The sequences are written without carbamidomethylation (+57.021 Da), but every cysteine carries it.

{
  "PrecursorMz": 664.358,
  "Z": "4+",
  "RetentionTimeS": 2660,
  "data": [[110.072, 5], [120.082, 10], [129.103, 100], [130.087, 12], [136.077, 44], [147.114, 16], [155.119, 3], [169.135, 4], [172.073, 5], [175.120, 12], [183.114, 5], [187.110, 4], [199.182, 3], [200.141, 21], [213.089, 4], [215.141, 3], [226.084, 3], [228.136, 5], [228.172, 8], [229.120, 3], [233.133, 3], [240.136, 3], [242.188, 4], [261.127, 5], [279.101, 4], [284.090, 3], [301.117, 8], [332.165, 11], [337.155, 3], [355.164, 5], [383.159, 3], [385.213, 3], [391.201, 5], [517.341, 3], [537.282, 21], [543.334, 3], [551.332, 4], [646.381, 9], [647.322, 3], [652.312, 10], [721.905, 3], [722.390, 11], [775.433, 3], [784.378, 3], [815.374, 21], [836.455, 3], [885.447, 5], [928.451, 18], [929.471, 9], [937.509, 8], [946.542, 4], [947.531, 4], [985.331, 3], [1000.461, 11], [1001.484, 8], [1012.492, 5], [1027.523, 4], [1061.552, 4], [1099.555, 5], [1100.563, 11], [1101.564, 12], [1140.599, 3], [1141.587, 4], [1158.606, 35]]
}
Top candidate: VKETTYYDVLGVKPN[Deamidated]ATQEELKK, 0.55; else VKETTYYDVLGVKPNATQ[Deamidated]EELKK, 0.35
The peaks do not settle the modification site.
Source protein: DnaJ homolog subfamily A member 1 (DNAJA1, P31689); Position in protein: 2-24; Taxon: Homo sapiens; Measured neutral mass: 2653.403 Da
What each peak is for the first candidate:
| m/z | ion |
|---|---|
| 147.114 | y1 |
| 517.341 | y4 |
| 646.381 | y5 |
| 1061.552 | y9 |
| 1158.606 | y10 |
| 721.905 | y13^2+ |
| 228.172 | b2 |
| 885.447 | b7 |
| 1000.461 | b8 |
| 129.103 | y1-H2O |
| 130.087 | y1-NH3 |
| 1140.599 | y10-H2O |
| 1141.587 | y10-NH3 |
| 385.213 | int(DVLG) |
| 136.077 | immonium Y |

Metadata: Source organism: Homo sapiens. The peptides come from proteins digested with trypsin. How were the ions fragmented? By HCD.